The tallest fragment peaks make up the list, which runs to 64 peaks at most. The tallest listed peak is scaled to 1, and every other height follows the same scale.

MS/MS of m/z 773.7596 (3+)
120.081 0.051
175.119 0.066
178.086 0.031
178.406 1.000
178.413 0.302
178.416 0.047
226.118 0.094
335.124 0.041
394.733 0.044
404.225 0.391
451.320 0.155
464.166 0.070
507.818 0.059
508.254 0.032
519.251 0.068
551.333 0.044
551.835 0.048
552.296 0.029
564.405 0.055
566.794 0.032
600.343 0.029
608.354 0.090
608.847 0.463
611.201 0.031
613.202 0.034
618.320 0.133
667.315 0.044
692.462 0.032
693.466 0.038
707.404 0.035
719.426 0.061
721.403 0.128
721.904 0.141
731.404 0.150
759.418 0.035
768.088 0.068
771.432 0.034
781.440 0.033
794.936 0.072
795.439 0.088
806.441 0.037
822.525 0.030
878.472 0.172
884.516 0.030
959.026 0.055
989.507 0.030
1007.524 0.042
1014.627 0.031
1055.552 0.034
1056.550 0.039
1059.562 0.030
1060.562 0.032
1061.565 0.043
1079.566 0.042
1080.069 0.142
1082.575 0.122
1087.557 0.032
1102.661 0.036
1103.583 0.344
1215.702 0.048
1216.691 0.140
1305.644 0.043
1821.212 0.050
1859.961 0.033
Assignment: [+304.2071]-RPTELLSN[+0.9840]PQFIVDGATR (high, 98%)
Modified residues: a TMTpro tag on the N-terminus and deamidation on N8
Formula: C96[13C]7H168N26[15N]2O32
Calculated monoisotopic mass: 2318.2555 Da
Precursor mass error: +0.6 ppm
Bond coverage: 10 of 17
Source protein: Calpain-1 catalytic subunit (CAPN1, P07384)
Location: 87-104
Protein's organism: Homo sapiens
Fragment assignments: y1 = 175.12; y4 = 404.23; y5 = 519.25; y6 = 618.32; y7 = 731.40; y8 = 878.47; y10 = 1103.58; y10++ = 552.30; y12 = 1305.64; b4++ = 394.73; b6 = 1014.63; b6++ = 507.82; b7++ = 551.33; b8 = 1216.69; b8++ = 608.85; b10++ = 721.40; b11++ = 794.94; y9-NH3 = 989.51; b4-NH3 = 771.43; b5-NH3 = 884.52; prec-NH3+++ = 768.09; int PQ = 226.12; immonium F = 120.08; b7++ M+1 = 551.84; b10++ M+1 = 721.90; b11++ M+1 = 795.44

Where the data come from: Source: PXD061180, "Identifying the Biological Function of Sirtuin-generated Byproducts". The sample was prepared from Homo sapiens. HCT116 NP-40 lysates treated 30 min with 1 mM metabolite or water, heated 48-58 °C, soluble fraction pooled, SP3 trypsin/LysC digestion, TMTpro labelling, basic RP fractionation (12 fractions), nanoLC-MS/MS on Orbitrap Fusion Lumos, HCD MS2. Conditions of this sample: strain: HCT116; material: cell lysate; extract: soluble fraction after 48-58 °C heat gradient; multiplexed treatments: water control, O-acetyl-ADP-ribose, ADP-ribose, nicotinamide, NAD, AMP (1 mM each). Proteins were cut into peptides with trypsin. Acquisition details: instrument Orbitrap Fusion Lumos, fragmentation HCD.